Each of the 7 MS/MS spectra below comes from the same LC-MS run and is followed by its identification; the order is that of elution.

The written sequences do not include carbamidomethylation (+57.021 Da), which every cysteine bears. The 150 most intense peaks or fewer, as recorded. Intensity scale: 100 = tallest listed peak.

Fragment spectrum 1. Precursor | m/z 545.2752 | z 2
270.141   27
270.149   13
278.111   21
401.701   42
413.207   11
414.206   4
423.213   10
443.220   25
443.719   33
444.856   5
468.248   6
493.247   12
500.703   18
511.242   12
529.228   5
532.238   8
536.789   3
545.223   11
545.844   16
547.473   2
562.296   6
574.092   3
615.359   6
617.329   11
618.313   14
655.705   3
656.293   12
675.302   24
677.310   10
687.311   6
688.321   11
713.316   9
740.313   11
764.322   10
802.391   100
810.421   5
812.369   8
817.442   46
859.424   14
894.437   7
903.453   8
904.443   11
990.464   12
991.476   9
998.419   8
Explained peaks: 270.15 is b3-H2O+, 401.70 is y7++, 443.22 is y8-H2O++, 443.72 is y8-NH3++, 618.31 is y5+, 656.29 is PSVEEN internal, 688.32 is y6-NH3+, 802.39 is y7+, 903.45 is y8+, 990.46 is y9+, 991.48 is y9+ isotope
Rank 1: VSTPSVEENK, probability 90%
Molecular formula: C45H76N12O19
Cleavages seen: 4 of 9

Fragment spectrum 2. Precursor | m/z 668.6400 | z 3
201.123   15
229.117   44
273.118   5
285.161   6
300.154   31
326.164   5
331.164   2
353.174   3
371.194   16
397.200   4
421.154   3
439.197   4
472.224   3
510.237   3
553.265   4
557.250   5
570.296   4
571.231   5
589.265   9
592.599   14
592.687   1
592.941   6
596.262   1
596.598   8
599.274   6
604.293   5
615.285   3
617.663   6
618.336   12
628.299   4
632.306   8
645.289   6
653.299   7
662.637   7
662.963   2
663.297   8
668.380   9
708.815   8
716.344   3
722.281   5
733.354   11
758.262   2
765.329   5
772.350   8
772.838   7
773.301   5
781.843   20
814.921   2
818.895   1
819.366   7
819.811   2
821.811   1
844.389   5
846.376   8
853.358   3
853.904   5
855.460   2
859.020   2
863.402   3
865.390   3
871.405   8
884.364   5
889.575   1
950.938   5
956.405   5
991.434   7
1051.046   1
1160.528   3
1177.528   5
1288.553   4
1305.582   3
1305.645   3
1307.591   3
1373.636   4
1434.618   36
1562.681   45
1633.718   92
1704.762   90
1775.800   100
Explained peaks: 201.12 is a2+, 229.12 is b2+, 300.15 is b3+, 371.19 is b4+, 553.27 is b6-NH3+, 570.30 is b6+, 589.27 is y9++, 592.60 is y15+++, 618.34 is y5+, 653.30 is y10++, 662.64 is prec-H2O+++, 662.96 is prec-NH3+++, 708.82 is y11-H2O++, 716.34 is y6-NH3+, 733.35 is y6+, 772.84 is y12-H2O++, 781.84 is y12++, 844.39 is y7-H2O+, 991.43 is y8+, 1177.53 is y9+, 1288.55 is y10-NH3+, 1305.58 is y10+, 1434.62 is y11+, 1562.68 is y12+, 1633.72 is y13+, 1704.76 is y14+, 1775.80 is y15+
Rank 1: DLAAAQEQWEEDSKNNR, probability 99%
Molecular formula: C82H126N26O33
Cleavages seen: 10 of 16
From protein: ATP-dependent Clp protease ATP-binding subunit ClpC (SAMN05444388_105331, A0A1M5PDC3)
Organism: Flavobacterium johnsoniae

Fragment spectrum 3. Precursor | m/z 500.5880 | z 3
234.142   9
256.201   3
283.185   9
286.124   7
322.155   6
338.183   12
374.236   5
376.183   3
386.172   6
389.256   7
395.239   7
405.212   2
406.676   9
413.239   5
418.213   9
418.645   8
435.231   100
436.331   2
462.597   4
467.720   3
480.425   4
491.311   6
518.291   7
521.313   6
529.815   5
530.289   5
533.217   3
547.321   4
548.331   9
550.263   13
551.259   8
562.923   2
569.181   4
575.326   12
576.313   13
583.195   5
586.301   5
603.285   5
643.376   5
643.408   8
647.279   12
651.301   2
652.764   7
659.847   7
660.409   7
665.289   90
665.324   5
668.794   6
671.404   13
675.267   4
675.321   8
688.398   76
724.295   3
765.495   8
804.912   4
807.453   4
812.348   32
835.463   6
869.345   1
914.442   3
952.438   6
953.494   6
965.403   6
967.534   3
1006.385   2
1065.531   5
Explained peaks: 338.18 is y2+, 376.18 is LFD internal, 405.21 is b3+, 406.68 is y6++, 413.24 is ELGL internal, 418.21 is y3-NH3+, 435.23 is y3+, 518.29 is b4+, 547.32 is a5+, 550.26 is y4+, 575.33 is b5+, 647.28 is y5-H2O+, 660.41 is a6+, 665.29 is y5+, 688.40 is b6+, 812.35 is y6+, 835.46 is b7+, 1065.53 is b9+
Rank 1: KFELGLFDDPYR, probability 99%
Molecular formula: C71H102N16O20
Cleavages seen: 8 of 11

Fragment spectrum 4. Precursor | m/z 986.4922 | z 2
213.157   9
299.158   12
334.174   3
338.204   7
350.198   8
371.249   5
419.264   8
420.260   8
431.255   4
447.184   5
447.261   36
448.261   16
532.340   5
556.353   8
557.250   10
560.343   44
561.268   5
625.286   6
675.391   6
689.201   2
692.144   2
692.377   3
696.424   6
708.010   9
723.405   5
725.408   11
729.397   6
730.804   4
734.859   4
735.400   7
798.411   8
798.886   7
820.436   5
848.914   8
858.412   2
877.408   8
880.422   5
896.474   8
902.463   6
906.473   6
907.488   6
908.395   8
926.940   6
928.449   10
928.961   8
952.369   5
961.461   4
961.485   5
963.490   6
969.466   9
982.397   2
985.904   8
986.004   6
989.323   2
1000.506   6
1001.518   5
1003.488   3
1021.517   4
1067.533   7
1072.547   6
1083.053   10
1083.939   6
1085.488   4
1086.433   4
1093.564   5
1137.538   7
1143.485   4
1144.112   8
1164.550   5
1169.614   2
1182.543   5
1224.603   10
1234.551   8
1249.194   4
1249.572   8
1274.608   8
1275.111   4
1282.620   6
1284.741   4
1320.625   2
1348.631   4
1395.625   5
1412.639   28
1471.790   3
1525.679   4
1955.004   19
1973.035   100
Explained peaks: 213.16 is b2+, 419.26 is a4+, 431.26 is y4+, 447.26 is b4+, 448.26 is b4+ isotope, 560.34 is b5+, 561.27 is y5-NH3+, 625.29 is y11++, 723.41 is b6+, 798.89 is y14++, 820.44 is b7-NH3+, 880.42 is y15++, 928.45 is y16-NH3++, 1003.49 is y9-NH3+, 1182.54 is b10+, 1249.57 is y11+, 1348.63 is y12-CH4SO+, 1395.63 is y12-NH3+, 1412.64 is y12+
Rank 1: VIYAIYNDDDVLM[+15.9949]NAVK, probability 90%
Molecular formula: C88H138N20O29S
Cleavages seen: 7 of 16
From protein: Quinol:cytochrome c oxidoreductase membrane protein (SAMN05444388_101278, A0A1M5G713)
Organism: Flavobacterium johnsoniae

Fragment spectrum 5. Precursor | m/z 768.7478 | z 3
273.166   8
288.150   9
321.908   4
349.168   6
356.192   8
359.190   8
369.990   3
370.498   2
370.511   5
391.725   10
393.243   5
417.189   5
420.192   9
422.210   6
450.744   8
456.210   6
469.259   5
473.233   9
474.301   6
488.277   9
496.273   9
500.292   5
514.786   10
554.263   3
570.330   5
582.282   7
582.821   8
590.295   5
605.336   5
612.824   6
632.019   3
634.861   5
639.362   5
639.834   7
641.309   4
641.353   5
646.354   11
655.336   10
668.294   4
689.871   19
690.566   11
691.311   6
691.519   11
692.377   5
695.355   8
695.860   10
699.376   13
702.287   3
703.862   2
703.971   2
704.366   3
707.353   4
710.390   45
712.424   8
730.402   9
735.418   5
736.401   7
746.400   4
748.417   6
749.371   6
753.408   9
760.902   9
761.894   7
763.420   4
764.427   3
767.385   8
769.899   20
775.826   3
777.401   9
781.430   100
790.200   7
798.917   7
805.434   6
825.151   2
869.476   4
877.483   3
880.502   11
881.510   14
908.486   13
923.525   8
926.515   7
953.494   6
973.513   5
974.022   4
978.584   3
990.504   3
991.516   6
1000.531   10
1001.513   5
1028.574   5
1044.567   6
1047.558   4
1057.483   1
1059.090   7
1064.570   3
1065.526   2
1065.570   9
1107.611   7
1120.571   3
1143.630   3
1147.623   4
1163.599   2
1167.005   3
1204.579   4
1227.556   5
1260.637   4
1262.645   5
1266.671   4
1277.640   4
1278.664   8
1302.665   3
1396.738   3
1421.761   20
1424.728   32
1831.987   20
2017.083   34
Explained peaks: 288.15 is b3+, 356.19 is AAVN internal, 359.19 is b4+, 422.21 is VNAH internal, 456.21 is b5-NH3+, 469.26 is y4+, 473.23 is b5+, 639.36 is y6+, 703.86 is b13-H2O++, 704.37 is b13-NH3++, 707.35 is b7+, 710.39 is y7+, 753.41 is b14-H2O++, 781.43 is y8+, 880.50 is y9+, 973.51 is y18++, 974.02 is y18++ isotope, 1000.53 is y19-NH3++, 1163.60 is b11+, 1260.64 is b12-NH3+, 1277.64 is b12+, 1396.74 is a13+, 1424.73 is b13+, 1831.99 is y17+, 2017.08 is y19+
Rank 1: STVANPHPIFVNFVAAAVNAHK, probability 90%
Molecular formula: C106H162N30O28
Cleavages seen: 11 of 21
From protein: CTP synthase (pyrG, A5FHA4)
Organism: Flavobacterium johnsoniae

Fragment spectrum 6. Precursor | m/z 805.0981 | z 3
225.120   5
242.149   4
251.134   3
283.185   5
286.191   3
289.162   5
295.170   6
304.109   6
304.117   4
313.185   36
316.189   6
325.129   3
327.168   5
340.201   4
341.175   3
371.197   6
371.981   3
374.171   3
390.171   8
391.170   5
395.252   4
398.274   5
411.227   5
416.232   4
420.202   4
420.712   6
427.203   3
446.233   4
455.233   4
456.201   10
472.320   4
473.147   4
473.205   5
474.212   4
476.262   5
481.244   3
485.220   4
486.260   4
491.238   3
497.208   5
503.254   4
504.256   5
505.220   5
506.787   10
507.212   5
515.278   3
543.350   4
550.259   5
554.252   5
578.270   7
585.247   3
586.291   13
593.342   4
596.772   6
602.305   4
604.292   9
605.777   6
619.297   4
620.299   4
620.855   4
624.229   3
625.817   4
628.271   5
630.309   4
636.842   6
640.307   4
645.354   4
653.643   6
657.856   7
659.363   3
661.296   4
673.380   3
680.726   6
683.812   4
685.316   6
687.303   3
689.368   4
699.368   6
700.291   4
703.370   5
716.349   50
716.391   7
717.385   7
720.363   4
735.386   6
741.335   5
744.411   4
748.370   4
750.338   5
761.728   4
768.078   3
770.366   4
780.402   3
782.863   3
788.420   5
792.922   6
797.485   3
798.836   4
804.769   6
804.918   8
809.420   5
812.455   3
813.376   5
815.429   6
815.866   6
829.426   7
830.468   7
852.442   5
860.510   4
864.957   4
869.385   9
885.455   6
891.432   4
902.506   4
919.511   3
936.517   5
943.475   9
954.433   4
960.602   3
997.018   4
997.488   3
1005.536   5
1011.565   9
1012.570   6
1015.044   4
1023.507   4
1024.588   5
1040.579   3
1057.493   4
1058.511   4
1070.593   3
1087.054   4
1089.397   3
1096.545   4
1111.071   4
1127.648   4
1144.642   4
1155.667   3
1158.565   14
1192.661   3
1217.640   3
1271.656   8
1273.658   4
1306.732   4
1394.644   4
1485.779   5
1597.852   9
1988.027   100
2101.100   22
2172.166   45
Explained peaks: 225.12 is b2-NH3+, 242.15 is b2+, 313.19 is b3+, 503.25 is LPYE internal, 619.30 is y5+, 716.35 is y6+, 717.39 is PYEITL internal, 815.43 is b7+, 829.43 is y7+, 943.48 is y8+, 1011.57 is b9-H2O+, 1012.57 is b9-H2O+ isotope, 1111.07 is b20-H2O++, 1158.57 is y10+, 1271.66 is y11+, 1485.78 is y13+, 1988.03 is y17+, 2101.10 is y18+, 2172.17 is y19+
Rank 1: IQALPYEITLITNNLPSGYHR, probability 99%
Molecular formula: C110H173N29O32
Cleavages seen: 11 of 20
From protein: Argininosuccinate lyase (argH, A0A1J7BQQ0)
Organism: Flavobacterium johnsoniae

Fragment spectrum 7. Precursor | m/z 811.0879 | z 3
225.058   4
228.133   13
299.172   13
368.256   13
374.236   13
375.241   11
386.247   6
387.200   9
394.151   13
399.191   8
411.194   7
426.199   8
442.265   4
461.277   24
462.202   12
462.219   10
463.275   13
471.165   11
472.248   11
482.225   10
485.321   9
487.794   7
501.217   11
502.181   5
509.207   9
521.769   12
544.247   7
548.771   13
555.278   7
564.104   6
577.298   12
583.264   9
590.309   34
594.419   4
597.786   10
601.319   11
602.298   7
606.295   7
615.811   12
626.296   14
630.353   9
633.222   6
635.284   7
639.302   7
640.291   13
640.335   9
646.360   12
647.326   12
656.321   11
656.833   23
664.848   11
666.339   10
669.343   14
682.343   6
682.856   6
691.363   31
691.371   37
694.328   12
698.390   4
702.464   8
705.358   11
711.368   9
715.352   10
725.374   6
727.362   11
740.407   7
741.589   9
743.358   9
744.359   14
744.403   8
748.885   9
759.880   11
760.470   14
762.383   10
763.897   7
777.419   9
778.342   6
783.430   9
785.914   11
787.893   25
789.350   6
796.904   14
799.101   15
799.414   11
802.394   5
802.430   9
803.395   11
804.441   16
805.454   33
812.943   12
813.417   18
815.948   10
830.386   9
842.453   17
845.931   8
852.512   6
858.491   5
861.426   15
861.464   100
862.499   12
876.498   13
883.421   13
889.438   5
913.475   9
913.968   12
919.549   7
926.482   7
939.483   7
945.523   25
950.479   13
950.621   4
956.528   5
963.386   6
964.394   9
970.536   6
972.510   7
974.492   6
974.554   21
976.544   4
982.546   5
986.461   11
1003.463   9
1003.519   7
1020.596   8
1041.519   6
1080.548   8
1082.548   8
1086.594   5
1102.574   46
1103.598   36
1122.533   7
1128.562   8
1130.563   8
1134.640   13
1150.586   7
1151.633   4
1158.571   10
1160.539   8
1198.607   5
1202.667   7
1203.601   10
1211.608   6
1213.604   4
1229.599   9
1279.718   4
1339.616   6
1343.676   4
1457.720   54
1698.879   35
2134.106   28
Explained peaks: 228.13 is b2+, 299.17 is b3+, 374.24 is y4+, 411.19 is b4-NH3+, 442.27 is EKLA internal, 461.28 is y5+, 590.31 is y6+, 606.30 is b12-H2O++, 656.32 is b13-NH3++, 664.85 is b13++, 691.36 is y7+, 785.91 is b15++, 804.44 is y8+, 861.46 is y9+, 956.53 is y10-H2O+, 974.55 is y10+, 1041.52 is b10+, 1102.57 is y22++, 1103.60 is y11+, 1128.56 is b11+, 1150.59 is y23-NH3++, 1202.67 is y12+, 1211.61 is b12-H2O+, 1229.60 is b12+, 1457.72 is b14+
Rank 1: NLAEDGEKLASTVELGLTESLGGK, probability 99%
Molecular formula: C103H175N27O40
Cleavages seen: 13 of 23
From protein: Phospholipid/cholesterol/gamma-HCH transport system substrate-binding protein (SAMN05444388_10254, A0A1M5IDS1)
Organism: Flavobacterium johnsoniae

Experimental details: The sample originates from Flavobacterium johnsoniae. Conditions of this sample: medium: CYE medium. Enzymatic digestion was performed using trypsin. The data come from timsTOF Pro.